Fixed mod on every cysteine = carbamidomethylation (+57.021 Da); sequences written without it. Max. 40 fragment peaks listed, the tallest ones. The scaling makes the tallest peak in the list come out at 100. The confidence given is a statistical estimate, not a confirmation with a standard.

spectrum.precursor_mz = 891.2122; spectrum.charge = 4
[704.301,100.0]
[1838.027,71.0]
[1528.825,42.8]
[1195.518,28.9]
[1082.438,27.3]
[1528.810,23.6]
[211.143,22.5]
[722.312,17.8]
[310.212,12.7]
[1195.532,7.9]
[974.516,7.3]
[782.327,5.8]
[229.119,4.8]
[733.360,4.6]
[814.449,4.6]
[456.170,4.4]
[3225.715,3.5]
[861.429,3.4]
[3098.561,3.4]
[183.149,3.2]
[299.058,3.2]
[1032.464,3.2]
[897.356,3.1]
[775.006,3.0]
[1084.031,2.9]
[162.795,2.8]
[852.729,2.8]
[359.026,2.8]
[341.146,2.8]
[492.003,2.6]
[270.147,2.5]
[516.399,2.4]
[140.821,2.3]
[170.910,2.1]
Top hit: HTDEEGIDANIVETTVPLVPMLNFTPNRPTIK (low, 60%); or none of these (low, 40%)
Assignments:
- 183.149: internal PL-28
- 211.143: internal PL
- 229.119: internal ID
- 310.212: internal VPL
- 782.327: b7
- 814.449: y14^2+
- 897.356: b8
- 1082.438: b10
- 1195.518: b11
- 1528.825: y13
- 1838.027: y16

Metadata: Derived from Caenorhabditis elegans. Digestion protease: trypsin. Mass spectrometer: Q Exactive. Peaks come from MaxQuant's processed lists, in which most multiply charged fragments are given as 1+.